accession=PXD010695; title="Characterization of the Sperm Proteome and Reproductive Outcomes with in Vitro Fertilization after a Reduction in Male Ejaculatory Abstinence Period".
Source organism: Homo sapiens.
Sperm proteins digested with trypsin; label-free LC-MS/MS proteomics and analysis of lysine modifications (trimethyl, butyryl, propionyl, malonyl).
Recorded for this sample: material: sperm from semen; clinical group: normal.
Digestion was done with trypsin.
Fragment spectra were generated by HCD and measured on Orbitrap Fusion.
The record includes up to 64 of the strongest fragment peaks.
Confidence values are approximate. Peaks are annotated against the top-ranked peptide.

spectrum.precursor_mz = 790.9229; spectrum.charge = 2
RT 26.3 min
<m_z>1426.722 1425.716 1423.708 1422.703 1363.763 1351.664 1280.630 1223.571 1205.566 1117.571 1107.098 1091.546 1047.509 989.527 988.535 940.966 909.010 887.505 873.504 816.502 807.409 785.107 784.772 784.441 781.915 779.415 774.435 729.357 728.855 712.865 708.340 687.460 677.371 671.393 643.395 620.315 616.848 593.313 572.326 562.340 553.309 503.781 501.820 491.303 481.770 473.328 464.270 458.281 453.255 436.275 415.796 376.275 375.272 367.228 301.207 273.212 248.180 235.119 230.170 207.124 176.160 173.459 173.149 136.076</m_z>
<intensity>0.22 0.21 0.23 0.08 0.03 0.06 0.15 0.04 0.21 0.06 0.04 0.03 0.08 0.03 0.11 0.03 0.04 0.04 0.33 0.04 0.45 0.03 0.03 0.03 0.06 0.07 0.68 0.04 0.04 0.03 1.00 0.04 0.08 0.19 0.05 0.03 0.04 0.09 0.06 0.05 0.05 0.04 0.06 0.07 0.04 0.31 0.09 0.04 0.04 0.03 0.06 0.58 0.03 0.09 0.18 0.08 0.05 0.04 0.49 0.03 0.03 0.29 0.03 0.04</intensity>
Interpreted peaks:
  376.275 y1
  491.303 y2
  774.435 y4
  873.504 y5
  988.535 y6
  1117.571 y7
  1280.630 y8
  301.207 b1
  464.270 b2
  593.313 b3
  708.340 b4
  807.409 b5
  1205.566 b8
  273.212 a1
  436.275 a2
  779.415 a5
  781.915 parent-H2O++
  136.076 imm. Y
  230.170 whole tag
Sequences that fit:
1) [+229.1629]-AYEDVPWDK[+229.1629] 99%
Molecular formula: C68[13C]8H111N13[15N]2O21 | Bond coverage: 7 of 8 | From protein: Protein SPMIP7 (SPMIP7, A4D263) | Taxon: Homo sapiens | Measured neutral mass: 1579.831 Da | Order not shown by the fragments: P6-W7